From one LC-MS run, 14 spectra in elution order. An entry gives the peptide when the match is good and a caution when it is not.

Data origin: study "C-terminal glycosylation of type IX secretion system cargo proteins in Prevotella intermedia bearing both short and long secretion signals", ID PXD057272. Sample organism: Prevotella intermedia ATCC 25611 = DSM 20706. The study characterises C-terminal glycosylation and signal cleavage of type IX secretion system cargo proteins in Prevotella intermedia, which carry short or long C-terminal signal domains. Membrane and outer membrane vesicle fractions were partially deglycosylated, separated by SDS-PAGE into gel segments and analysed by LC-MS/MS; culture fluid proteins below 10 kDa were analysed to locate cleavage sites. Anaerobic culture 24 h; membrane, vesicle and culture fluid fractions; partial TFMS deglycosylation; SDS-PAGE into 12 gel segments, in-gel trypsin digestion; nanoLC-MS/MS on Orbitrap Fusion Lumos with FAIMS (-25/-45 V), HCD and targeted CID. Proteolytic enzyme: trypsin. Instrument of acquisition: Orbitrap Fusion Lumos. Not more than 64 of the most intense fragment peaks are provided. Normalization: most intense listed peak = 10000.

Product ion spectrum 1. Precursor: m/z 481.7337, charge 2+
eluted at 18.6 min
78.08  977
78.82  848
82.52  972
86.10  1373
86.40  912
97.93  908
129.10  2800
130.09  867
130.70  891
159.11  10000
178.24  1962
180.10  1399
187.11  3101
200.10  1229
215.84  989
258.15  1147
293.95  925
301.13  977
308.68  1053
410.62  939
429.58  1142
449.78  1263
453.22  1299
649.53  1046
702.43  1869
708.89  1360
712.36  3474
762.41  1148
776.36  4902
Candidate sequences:
#1 SVAQEM(+15.99)GPK - fairly confident, 90%
Theoretical neutral mass: 961.4539 Da
Precursor mass error: -1.1 ppm
Annotation: y1-H2O (129.10) | y1-NH3 (130.09) | a2 (159.11) | b2 (187.11) | b3 (258.15) | y7-CH4SO (712.36) | y7 (776.36)

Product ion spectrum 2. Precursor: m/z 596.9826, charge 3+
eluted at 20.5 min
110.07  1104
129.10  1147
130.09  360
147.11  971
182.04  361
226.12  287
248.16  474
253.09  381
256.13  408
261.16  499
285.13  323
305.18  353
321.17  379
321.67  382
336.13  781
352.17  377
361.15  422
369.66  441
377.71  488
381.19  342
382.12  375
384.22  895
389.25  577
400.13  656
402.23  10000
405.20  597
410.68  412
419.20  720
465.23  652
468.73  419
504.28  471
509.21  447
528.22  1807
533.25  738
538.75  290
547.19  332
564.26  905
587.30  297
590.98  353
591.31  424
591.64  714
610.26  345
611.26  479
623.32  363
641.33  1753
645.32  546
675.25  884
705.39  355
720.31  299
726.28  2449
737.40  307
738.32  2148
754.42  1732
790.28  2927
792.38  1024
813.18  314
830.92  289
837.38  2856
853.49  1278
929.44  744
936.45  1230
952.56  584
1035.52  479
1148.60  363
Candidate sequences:
#1 AGNHETQVVVLHDKNK - confident, 99%
Theoretical neutral mass: 1787.9278 Da
Precursor mass error: -1.0 ppm
Annotation: H immonium (110.07) | y1-H2O (129.10) | y1-NH3 (130.09) | y1 (147.11) | internal HD (253.09) | y2 (261.16) | y5^2+ (321.17) | b7-NH3^2+ (361.15) | b7^2+ (369.66) | y6^2+ (377.71) | internal HDK (381.19) | y3 (389.25) | b8-NH3^2+ (410.68) | b8^2+ (419.20) | b9^2+ (468.73) | y4 (504.28) | b5 (509.21) | precursor-H2O^3+ (590.98) | precursor-NH3^3+ (591.31) | precursor-NH3^3+ 13C (591.64) | b6 (610.26) | y5-H2O (623.32) | y5 (641.33) | y12^2+ (705.39) | b7-H2O (720.31) | y6-NH3 (737.40) | b7 (738.32) | y6 (754.42) | b8 (837.38) | y7 (853.49) | b9 (936.45) | y8 (952.56) | b10 (1035.52) | b11 (1148.60)

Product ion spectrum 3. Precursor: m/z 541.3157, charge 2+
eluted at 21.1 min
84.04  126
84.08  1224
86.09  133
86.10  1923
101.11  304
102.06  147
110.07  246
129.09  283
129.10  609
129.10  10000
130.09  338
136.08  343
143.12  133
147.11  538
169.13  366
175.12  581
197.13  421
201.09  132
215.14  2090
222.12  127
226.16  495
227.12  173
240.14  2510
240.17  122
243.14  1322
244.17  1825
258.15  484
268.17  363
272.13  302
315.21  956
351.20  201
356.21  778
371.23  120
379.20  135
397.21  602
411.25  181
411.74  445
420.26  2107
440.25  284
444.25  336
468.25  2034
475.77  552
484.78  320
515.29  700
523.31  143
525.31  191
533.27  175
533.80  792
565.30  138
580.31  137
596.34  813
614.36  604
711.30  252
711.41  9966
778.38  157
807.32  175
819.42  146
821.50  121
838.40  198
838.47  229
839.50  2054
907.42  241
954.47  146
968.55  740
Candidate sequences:
#1 IEKPVAEAPK - confident, 99%
Theoretical neutral mass: 1080.6179 Da
Precursor mass error: -1.0 ppm
Annotation: E-H2O immonium (84.04) | K-NH3 immonium (84.08) | L/I immonium (86.10) | K immonium (101.11) | E immonium (102.06) | y1-H2O (129.10) | y1-NH3 (130.09) | y1 (147.11) | internal PV-CO (169.13) | internal PV (197.13) | internal AE (201.09) | a2 (215.14) | y2-H2O (226.16) | b2 (243.14) | y2 (244.17) | y5^2+ (258.15) | internal PVA (268.17) | internal AEA (272.13) | y3 (315.21) | y7^2+ (356.21) | b3 (371.23) | internal PVAE (397.21) | y8-H2O^2+ (411.25) | y8-NH3^2+ (411.74) | y8^2+ (420.26) | y4 (444.25) | internal PVAEA (468.25) | y9-H2O^2+ (475.77) | y9^2+ (484.78) | y5 (515.29) | internal PVAEAP (565.30) | y6-H2O (596.34) | y6 (614.36) | y7 (711.41) | y8-H2O (821.50) | b8 (838.47) | y8 (839.50) | y9 (968.55)

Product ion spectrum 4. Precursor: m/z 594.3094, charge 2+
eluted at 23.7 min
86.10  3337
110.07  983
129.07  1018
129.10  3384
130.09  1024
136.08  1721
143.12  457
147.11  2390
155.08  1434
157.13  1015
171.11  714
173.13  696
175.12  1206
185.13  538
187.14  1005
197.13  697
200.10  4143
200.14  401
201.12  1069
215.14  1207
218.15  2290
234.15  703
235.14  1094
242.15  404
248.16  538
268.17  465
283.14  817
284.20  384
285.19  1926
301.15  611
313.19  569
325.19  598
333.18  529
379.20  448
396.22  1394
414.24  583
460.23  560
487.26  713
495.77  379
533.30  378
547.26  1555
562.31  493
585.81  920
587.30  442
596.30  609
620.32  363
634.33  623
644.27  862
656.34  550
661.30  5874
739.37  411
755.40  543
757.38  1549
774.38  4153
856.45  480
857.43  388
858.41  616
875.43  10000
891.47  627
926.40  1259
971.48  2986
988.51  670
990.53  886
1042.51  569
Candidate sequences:
#1 AGAITINSNNGR - confident, 99%
Theoretical neutral mass: 1186.6054 Da
Precursor mass error: -1.0 ppm
Annotation: L/I immonium (86.10) | b2 (129.07) | internal AI-CO (157.13) | y1 (175.12) | internal AI (185.13) | internal IT-CO (187.14) | internal IT-H2O (197.13) | b3 (200.10) | internal IT (215.14) | internal GAI (242.15) | a4 (285.19) | b4 (313.19) | b5-H2O (396.22) | b5 (414.24) | y4 (460.23) | y5 (547.26) | y6-NH3 (644.27) | y6 (661.30) | y7 (774.38) | y8-H2O (857.43) | y8-NH3 (858.41) | y8 (875.43) | y9 (988.51)

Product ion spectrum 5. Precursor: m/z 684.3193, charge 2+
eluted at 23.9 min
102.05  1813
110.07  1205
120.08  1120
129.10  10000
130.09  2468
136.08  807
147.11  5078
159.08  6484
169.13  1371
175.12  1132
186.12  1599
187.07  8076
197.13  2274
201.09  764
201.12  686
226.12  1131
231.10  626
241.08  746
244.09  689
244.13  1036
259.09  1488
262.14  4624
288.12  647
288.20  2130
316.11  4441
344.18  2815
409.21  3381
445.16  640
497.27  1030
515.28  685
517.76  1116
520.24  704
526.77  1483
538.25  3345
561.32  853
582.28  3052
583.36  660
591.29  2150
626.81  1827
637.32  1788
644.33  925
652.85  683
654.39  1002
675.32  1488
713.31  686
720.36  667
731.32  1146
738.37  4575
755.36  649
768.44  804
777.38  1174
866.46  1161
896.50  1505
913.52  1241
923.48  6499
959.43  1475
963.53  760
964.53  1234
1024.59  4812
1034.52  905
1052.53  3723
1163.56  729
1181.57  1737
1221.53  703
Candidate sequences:
#1 DAEEGKTVEFDK - confident, 99%
Theoretical neutral mass: 1366.6252 Da
Precursor mass error: -0.9 ppm
Annotation: E immonium (102.05) | F immonium (120.08) | y1-H2O (129.10) | y1-NH3 (130.09) | y1 (147.11) | a2 (159.08) | internal GK (186.12) | b2 (187.07) | internal AE (201.09) | internal TV (201.12) | internal EE-CO (231.10) | internal EE-H2O (241.08) | y2-H2O (244.13) | internal EE (259.09) | y2 (262.14) | a3 (288.12) | b3 (316.11) | y3 (409.21) | b4 (445.16) | y9-H2O^2+ (517.76) | y4-H2O (520.24) | y9^2+ (526.77) | y4 (538.25) | y10-H2O^2+ (582.28) | y10^2+ (591.29) | y11^2+ (626.81) | y5 (637.32) | precursor-H2O^2+ (675.32) | b7-H2O (713.31) | y6-H2O (720.36) | b7 (731.32) | y6 (738.37) | y7 (866.46) | y8 (923.48) | b9 (959.43) | y9-H2O (1034.52) | y9 (1052.53) | y10-H2O (1163.56) | y10 (1181.57) | b11 (1221.53)

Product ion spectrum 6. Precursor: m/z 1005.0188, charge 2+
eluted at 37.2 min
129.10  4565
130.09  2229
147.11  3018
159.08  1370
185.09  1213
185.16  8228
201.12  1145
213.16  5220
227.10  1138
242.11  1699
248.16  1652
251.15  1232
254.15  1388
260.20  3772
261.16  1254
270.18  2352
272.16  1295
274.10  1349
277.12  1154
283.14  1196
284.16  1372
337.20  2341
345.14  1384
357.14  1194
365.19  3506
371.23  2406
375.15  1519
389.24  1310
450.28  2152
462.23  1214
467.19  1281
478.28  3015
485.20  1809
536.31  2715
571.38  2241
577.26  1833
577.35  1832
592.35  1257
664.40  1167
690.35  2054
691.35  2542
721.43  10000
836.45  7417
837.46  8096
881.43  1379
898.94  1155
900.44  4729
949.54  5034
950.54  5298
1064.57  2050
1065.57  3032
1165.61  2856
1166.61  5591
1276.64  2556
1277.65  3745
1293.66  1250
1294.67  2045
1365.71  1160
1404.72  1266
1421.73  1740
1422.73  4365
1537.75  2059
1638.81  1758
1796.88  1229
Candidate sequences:
#1 VLGTTDGAQTDLDGKFELK as its M+1 isotope - fairly confident, 90%
Theoretical neutral mass: 2007.0161 Da
Annotation: y1-H2O (129.10) | y1-NH3 (130.09) | y1 (147.11) | internal GT (159.08) | a2 (185.16) | b2 (213.16) | internal LGT-H2O (254.15) | y2 (260.20) | b3 (270.18) | internal LGT (272.16) | internal TDG (274.10) | internal FE (277.12) | internal QTD (345.14) | b4 (371.23) | internal GTTD (375.15) | y3 (389.24) | internal GKFE (462.23) | y4 (536.31) | y5 (664.40) | y6 (721.43) | y7 (836.45) | y7 13C (837.46) | y8 (949.54) | y8 13C (950.54) | y9 (1064.57) | y9 13C (1065.57) | y10 (1165.61) | y10 13C (1166.61) | y11-NH3 (1276.64) | y11-NH3 13C (1277.65) | y11 (1293.66) | y11 13C (1294.67) | y13 (1421.73) | y13 13C (1422.73)

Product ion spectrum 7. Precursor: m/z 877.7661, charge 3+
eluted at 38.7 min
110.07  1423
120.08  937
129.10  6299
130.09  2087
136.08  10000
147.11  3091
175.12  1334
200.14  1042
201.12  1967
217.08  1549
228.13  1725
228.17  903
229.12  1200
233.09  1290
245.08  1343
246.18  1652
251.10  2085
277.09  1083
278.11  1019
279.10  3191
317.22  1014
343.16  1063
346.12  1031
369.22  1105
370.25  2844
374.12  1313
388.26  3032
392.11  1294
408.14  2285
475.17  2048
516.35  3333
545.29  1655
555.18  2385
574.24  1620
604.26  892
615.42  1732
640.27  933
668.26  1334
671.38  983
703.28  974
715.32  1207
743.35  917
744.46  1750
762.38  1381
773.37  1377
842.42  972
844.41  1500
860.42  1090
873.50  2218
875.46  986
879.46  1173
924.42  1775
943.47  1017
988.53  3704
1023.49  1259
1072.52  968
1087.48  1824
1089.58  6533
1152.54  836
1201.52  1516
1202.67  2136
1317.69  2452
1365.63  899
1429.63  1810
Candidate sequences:
#1 YDEM(+15.99)LKQYNLDITDEEVKAAVK - confident, 99%
Theoretical neutral mass: 2630.2785 Da
Precursor mass error: -0.8 ppm
Annotation: y1-H2O (129.10) | y1-NH3 (130.09) | Y immonium (136.08) | y1 (147.11) | internal KA (200.14) | internal LD-CO (201.12) | internal TD (217.08) | internal NL (228.13) | y2-H2O (228.17) | internal LD (229.12) | internal DE (245.08) | y2 (246.18) | a2 (251.10) | internal EM(+15.99) (277.09) | internal YN (278.11) | b2 (279.10) | y3 (317.22) | internal NLD (343.16) | internal TDE (346.12) | y4-H2O (370.25) | internal DEE (374.12) | y4 (388.26) | internal DEM(+15.99) (392.11) | b3 (408.14) | internal TDEE (475.17) | y5 (516.35) | y10^2+ (545.29) | b4 (555.18) | b5-CH4SO (604.26) | y6 (615.42) | a5 (640.27) | b5 (668.26) | b11^2+ (715.32) | y7 (744.46) | b7-CH4SO (860.42) | y8 (873.50) | b7 (924.42) | y9 (988.53) | b8 (1087.48) | y10 (1089.58) | b9 (1201.52) | y11 (1202.67) | y12 (1317.69) | b11-CH4SO (1365.63) | b11 (1429.63)

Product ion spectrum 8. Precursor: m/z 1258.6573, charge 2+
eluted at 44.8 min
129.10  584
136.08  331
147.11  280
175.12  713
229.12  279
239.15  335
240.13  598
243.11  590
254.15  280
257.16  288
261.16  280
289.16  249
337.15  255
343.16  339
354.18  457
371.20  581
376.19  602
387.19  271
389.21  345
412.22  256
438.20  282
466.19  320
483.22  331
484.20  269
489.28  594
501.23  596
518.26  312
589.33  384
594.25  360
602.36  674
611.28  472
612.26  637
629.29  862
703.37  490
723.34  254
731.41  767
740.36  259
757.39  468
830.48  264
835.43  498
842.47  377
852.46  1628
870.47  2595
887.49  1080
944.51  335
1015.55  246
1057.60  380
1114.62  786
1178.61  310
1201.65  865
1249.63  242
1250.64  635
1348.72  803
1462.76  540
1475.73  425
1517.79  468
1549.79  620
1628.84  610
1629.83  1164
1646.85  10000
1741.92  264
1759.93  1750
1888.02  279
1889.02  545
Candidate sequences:
#1 GTLDNQKLPSNFSGGIGVEILSNR - confident, 99%
Theoretical neutral mass: 2515.3031 Da
Precursor mass error: -1.2 ppm
Annotation: y1 (175.12) | internal LD (229.12) | internal NQ (243.11) | b3-H2O (254.15) | internal QK (257.16) | y2 (289.16) | internal LDN (343.16) | internal NQK (371.20) | y3 (376.19) | b4 (387.19) | internal LPSN (412.22) | b5-H2O (483.22) | b5-NH3 (484.20) | y4 (489.28) | b5 (501.23) | y5 (602.36) | b6-H2O (611.28) | b6-NH3 (612.26) | b6 (629.29) | y6 (731.41) | b7-NH3 (740.36) | b7 (757.39) | y7 (830.48) | a8 (842.47) | b8-H2O (852.46) | b8 (870.47) | y8 (887.49) | y18^2+ (944.51) | y10 (1057.60) | y11 (1114.62) | y12 (1201.65) | y13 (1348.72) | y14 (1462.76) | y15 (1549.79) | y16-H2O (1628.84) | b16 (1629.83) | y16 (1646.85) | y17-H2O (1741.92) | y17 (1759.93) | y18 (1888.02) | y18 13C (1889.02)

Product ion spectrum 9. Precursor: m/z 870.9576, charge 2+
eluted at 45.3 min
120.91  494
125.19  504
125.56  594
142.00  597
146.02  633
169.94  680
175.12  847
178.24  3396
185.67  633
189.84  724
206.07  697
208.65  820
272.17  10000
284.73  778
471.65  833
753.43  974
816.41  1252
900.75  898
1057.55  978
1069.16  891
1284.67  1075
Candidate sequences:
#1 GLNTANIIQGVC(+57.02)LDPR - fairly confident, 90%
Theoretical neutral mass: 1739.8989 Da
Precursor mass error: +1.0 ppm
Annotation: y1 (175.12) | y2 (272.17) | y7 (816.41) | y9 (1057.55) | y11 (1284.67)

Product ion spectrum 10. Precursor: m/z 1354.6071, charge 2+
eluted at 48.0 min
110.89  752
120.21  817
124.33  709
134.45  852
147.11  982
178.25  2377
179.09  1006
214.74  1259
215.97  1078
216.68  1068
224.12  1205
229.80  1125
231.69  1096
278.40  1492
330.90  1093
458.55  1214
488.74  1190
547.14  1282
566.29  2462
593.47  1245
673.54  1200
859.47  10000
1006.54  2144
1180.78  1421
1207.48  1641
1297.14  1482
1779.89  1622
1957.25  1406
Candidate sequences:
#1 EQAQNM(+15.99)FGM(+15.99)QLNYDFPPVGNTFK - tentative, 60%
Annotation: y1 (147.11) | y5 (566.29) | y8 (859.47) | y9 (1006.54)

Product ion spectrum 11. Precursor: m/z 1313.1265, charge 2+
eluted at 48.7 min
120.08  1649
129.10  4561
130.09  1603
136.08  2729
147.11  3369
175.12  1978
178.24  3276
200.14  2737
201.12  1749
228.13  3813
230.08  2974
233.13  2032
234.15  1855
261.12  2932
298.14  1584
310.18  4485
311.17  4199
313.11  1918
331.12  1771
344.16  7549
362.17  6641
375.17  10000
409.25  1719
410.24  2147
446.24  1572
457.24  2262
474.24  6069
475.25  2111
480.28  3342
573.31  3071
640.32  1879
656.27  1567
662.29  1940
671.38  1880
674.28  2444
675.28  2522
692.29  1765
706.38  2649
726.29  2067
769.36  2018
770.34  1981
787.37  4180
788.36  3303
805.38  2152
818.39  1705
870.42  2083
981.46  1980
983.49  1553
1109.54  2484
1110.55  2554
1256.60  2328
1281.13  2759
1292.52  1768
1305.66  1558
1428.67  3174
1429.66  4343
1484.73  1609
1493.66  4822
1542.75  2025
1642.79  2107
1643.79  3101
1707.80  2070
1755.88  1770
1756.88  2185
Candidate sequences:
#1 NLM(+15.99)VVFDKDGAVASDLM(+15.99)FC(+57.02)AVYK - confident, 99%
Theoretical neutral mass: 2624.2325 Da
Precursor mass error: +2.3 ppm
Annotation: F immonium (120.08) | y1-H2O (129.10) | y1-NH3 (130.09) | Y immonium (136.08) | y1 (147.11) | a2 (200.14) | b2 (228.13) | y2 (310.18) | b3-CH4SO (311.17) | internal VFD (362.17) | b3 (375.17) | y3 (409.25) | b4-CH4SO (410.24) | a4 (446.24) | b4 (474.24) | y4 (480.28) | b5 (573.31) | y5 (640.32) | y7-CH4SO (870.42) | y11-CH4SO (1256.60) | precursor-CH4SO^2+ (1281.13) | b12 (1305.66)
Probably co-isolated: DNTPYTIITIGFDKYGVAC(+57.02)NM(+15.99)SK [z=2] - b2 (230.08) | y2 (234.15) | b3 (331.12) | b6 (692.29) | y6 (726.29) | b7 (805.38)

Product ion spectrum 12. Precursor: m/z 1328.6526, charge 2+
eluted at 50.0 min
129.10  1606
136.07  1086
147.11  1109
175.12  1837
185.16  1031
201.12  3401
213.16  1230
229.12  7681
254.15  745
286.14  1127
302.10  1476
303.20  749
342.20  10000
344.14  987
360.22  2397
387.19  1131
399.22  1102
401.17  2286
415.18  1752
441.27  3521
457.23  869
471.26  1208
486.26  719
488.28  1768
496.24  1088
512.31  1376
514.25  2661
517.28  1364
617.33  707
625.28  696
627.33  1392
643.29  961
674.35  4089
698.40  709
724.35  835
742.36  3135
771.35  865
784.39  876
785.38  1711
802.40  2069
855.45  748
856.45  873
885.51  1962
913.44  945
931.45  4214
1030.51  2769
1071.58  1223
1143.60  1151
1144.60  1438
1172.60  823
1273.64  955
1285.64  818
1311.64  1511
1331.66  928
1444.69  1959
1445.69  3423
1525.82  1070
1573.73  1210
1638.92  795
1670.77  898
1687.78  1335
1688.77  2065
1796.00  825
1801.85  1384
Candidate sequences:
#1 EIIVADDIINENGETVEQGEQGGVK - fairly confident, 85%
Theoretical neutral mass: 2655.2875 Da
Precursor mass error: +1.2 ppm
Annotation: y1-H2O (129.10) | y1 (147.11) | internal VAD (286.14) | internal ADD (302.10) | y3 (303.20) | internal DII (342.20) | internal DDI (344.14) | y4 (360.22) | internal GETV (387.19) | internal IVAD (399.22) | internal VADD (401.17) | internal ADDI (415.18) | internal DDII (457.23) | y5-NH3 (471.26) | y5 (488.28) | y6 (617.33) | y7 (674.35) | y8-H2O (784.39) | y8-NH3 (785.38) | y8 (802.40) | y9-H2O (913.44) | y9 (931.45) | y10 (1030.51)

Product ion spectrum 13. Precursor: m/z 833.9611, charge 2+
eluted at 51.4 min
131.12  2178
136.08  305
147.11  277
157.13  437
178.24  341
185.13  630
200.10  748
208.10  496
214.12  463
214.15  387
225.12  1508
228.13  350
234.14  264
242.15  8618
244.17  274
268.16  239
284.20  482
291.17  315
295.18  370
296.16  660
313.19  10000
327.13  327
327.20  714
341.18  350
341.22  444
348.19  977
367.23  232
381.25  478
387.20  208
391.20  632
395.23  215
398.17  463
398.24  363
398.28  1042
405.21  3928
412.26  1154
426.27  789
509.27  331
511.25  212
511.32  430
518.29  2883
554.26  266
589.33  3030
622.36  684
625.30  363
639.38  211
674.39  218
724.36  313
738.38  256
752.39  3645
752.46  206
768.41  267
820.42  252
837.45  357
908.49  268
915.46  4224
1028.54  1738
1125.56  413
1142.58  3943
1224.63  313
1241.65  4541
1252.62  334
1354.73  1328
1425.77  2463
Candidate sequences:
#1 LQAIVNLYYALGGGSK - confident, 99%
Theoretical neutral mass: 1665.9090 Da
Precursor mass error: -0.8 ppm
Annotation: Y immonium (136.08) | y1 (147.11) | internal AI-CO (157.13) | internal AI (185.13) | internal QA (200.10) | internal VN (214.12) | a2 (214.15) | b2-NH3 (225.12) | internal NL (228.13) | y2 (234.14) | b2 (242.15) | internal AIV (284.20) | y3 (291.17) | b3-H2O (295.18) | b3-NH3 (296.16) | b3 (313.19) | internal YY (327.13) | internal IVN (327.20) | y4 (348.19) | y5-H2O (387.20) | internal NLY (391.20) | internal YYA (398.17) | internal AIVN (398.24) | a4 (398.28) | y5 (405.21) | internal QAIV (412.26) | b4 (426.27) | internal LYYA (511.25) | y6 (518.29) | internal NLYY (554.26) | y7 (589.33) | b6-NH3 (622.36) | b6 (639.38) | y8 (752.39) | b7 (752.46) | y15-H2O^2+ (768.41) | y9 (915.46) | y10 (1028.54) | y11-NH3 (1125.56) | y11 (1142.58) | y12-NH3 (1224.63) | y12 (1241.65) | y13 (1354.73) | y14 (1425.77)

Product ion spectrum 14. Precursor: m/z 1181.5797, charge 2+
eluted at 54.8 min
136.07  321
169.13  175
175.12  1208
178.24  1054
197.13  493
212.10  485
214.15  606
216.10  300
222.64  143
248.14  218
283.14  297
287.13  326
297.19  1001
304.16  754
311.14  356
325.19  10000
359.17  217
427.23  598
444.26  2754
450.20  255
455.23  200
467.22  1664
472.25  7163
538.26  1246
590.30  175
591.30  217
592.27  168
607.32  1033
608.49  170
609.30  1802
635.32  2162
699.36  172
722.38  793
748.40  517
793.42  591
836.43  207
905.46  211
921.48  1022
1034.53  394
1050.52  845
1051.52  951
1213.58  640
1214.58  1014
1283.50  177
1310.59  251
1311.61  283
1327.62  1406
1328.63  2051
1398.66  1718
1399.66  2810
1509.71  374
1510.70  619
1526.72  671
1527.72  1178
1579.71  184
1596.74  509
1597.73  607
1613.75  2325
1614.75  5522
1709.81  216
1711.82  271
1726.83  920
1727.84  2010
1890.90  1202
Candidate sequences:
#1 QM(+15.99)RHNPFSAWKNTLPAEYR - fairly confident, 85%
#2 QM(+15.99)RHNPFSAWKNTLPAYER - doubtful, 5%
The peaks leave doubt about the order of one residue pair.
Theoretical neutral mass: 2361.1437 Da
Precursor mass error: +0.5 ppm
Annotation under the best match: Y immonium (136.07) | y1 (175.12) | b2-CH4SO (212.10) | internal NPF (359.17) | y3-NH3 (450.20) | y3 (467.22) | y4 (538.26) | y5 (635.32) | y6 (748.40) | b11 (1399.66) | b13-H2O (1596.74) | b13-NH3 (1597.73) | b13 (1614.75) | b14 (1727.84)